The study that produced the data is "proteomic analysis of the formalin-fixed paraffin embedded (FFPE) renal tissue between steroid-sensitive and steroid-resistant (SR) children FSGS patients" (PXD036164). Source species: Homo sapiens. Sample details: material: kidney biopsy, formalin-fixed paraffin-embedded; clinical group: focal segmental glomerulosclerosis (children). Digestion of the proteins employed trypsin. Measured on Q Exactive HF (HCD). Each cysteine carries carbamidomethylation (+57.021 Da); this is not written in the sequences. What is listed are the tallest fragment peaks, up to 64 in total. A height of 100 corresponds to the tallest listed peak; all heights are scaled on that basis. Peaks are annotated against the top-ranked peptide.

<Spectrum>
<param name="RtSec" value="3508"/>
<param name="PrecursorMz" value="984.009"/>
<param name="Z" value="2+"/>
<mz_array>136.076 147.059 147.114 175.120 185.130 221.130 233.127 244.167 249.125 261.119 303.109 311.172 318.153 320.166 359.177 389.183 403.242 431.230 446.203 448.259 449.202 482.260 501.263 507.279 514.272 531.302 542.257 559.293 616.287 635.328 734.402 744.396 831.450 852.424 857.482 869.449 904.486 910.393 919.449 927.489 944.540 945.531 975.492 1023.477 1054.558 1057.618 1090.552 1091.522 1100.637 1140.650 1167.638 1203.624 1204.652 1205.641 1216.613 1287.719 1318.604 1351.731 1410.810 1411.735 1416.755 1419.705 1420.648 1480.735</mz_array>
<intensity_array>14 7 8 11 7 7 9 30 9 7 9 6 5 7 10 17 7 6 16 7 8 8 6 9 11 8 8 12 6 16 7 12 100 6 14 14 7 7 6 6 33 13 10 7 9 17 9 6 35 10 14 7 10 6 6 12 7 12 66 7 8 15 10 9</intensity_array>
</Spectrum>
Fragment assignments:
- y1, 175.120
- y4, 507.279
- y6, 635.328
- y7, 734.402
- y8, 831.450
- y9, 944.540
- y10, 1057.618
- y11, 1204.652
- y12, 1351.731
- b3, 359.177
- b5, 616.287
- b7, 910.393
- b8, 1023.477
- parent-NH3 2+, 975.492
Possible identities:
- [Carbamyl]-LAMQEFM[Oxidation]ILPVGAANFR (confidence 60%)
Precursor neutral mass: 1966.003 Da